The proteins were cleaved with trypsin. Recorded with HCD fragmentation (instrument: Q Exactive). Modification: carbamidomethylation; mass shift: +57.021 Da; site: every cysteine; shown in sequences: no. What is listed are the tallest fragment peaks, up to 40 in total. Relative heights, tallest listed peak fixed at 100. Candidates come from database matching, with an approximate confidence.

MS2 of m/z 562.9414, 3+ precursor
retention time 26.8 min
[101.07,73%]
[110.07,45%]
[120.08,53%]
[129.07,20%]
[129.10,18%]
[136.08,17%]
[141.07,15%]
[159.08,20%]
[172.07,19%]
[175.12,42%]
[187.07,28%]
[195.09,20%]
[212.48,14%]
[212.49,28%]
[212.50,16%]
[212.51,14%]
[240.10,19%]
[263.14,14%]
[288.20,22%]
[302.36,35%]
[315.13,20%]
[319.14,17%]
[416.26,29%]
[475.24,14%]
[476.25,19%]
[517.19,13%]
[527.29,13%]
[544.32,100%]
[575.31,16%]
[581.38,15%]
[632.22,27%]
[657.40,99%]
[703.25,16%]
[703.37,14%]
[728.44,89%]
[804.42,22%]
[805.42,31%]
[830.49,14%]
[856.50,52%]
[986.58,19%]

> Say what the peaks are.
y1 = 175.12 | y2 = 288.20 | y3 = 416.26 | y4 = 544.32 | y5 = 657.40 | y6 = 728.44 | y7 = 856.50 | b2 = 187.07 | b3 = 315.13 | b5 = 517.19 | b6 = 632.22 | b7 = 703.25 | y4-NH3 = 527.29 | a2 = 159.08 | immonium Q = 101.07

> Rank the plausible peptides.
ADQSDDAQQALQQLR
Confidence: 99%
Competing matches: none

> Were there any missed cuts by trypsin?
It has none.